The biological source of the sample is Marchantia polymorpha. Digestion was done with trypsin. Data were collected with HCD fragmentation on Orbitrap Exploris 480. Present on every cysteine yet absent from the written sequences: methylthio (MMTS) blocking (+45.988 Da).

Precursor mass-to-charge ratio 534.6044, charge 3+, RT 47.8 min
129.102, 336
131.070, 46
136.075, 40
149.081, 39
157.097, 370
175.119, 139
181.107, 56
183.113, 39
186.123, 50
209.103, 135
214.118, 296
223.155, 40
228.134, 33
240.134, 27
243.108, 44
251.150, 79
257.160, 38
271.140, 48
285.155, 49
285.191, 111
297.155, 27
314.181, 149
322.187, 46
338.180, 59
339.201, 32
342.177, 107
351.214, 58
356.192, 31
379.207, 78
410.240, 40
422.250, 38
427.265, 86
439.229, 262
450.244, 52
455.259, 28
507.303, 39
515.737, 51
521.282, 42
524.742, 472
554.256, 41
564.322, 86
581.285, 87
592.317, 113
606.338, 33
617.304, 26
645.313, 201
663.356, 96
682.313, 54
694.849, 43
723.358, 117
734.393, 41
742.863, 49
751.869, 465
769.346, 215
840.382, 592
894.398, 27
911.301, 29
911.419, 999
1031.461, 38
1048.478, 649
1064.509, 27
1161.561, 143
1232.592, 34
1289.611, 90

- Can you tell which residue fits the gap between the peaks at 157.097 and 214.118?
  The spacing of 57.021 matches glycine (G), whose residue mass is 57.021.

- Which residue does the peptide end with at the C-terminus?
  R = arginine.

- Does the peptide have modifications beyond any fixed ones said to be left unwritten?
  No, none.

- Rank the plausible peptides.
  VGGVGALHAASQDTYR, 99%

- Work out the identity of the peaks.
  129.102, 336 [a2+]
131.070, 46 [none]
136.075, 40 [immonium Y]
149.081, 39 [none]
157.097, 370 [b2+]
175.119, 139 [y1+]
181.107, 56 [internal-HA-CO]
183.113, 39 [none]
186.123, 50 [a3+]
209.103, 135 [internal-HA]
214.118, 296 [b3+]
223.155, 40 [internal-LH-CO]
228.134, 33 [internal-VGA]
240.134, 27 [none]
243.108, 44 [none]
251.150, 79 [internal-LH]
257.160, 38 [none]
271.140, 48 [internal-GGVG]
285.155, 49 [internal-GVGA]
285.191, 111 [none]
297.155, 27 [none]
314.181, 149 [none]
322.187, 46 [internal-ALH]
338.180, 59 [y2+]
339.201, 32 [none]
342.177, 107 [none]
351.214, 58 [none]
356.192, 31 [none]
379.207, 78 [internal-GALH]
410.240, 40 [none]
422.250, 38 [none]
427.265, 86 [none]
439.229, 262 [y3+]
450.244, 52 [none]
455.259, 28 [none]
507.303, 39 [none]
515.737, 51 [y9-H2O++]
521.282, 42 [none]
524.742, 472 [y9++]
554.256, 41 [y4+]
564.322, 86 [none]
581.285, 87 [y10++]
592.317, 113 [none]
606.338, 33 [none]
617.304, 26 [none]
645.313, 201 [y12++]
663.356, 96 [none]
682.313, 54 [y5+]
694.849, 43 [y13++]
723.358, 117 [y14++]
734.393, 41 [none]
742.863, 49 [y15-H2O++]
751.869, 465 [y15++]
769.346, 215 [y6+]
840.382, 592 [y7+]
894.398, 27 [y8-NH3+]
911.301, 29 [none]
911.419, 999 [y8+]
1031.461, 38 [y9-NH3+]
1048.478, 649 [y9+]
1064.509, 27 [none]
1161.561, 143 [y10+]
1232.592, 34 [y11+]
1289.611, 90 [y12+]

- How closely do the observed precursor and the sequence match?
  The error is -2.7 ppm, given a calculated m/z of 534.6059.

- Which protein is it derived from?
  Uncharacterized protein (AXG93_2587s1170, A0A176WSZ5), residues 36 to 51.

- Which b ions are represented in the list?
  b2 and b3.

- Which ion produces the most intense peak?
  m/z 911.419 is labelled y8+, which refers to the last 8 residues (AASQDTYR), charge 1+.